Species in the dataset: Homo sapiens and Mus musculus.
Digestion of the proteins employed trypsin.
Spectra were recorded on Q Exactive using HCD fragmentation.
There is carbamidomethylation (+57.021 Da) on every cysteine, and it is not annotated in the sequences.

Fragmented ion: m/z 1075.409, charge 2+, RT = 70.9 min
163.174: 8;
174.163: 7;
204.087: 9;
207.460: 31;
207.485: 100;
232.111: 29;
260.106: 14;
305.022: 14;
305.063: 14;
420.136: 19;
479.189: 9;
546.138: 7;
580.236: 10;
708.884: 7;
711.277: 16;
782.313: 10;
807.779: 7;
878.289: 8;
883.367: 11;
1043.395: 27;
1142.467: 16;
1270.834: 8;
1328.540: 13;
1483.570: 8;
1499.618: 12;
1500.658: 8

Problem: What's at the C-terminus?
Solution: Lysine, symbol K.

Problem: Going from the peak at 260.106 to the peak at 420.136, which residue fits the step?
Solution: Observed 160.030, residue mass 160.031, matched to cysteine (C) with carbamidomethylation.

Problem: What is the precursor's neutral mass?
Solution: 2148.803 Da, which is the difference m/z − 1.00728 multiplied by 2.

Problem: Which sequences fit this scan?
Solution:
  CVCACGNWVCTAMTCDGK (0.99)

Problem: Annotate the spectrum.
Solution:
232.111: a2
1043.395: y9
420.136: b3
711.277: y6
1142.467: y10
260.106: b2
1328.540: y11
1499.618: y13
883.367: y8
580.236: y5
782.313: y7
479.189: y4

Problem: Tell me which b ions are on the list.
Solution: b2 and b3.

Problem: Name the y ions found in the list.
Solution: y4, y5, y6, y7, y8, y9, y10, y11 and y13.

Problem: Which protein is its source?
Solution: Follistatin-related protein 1 (FSTL1, Q12841, Homo sapiens), residues 253 to 270.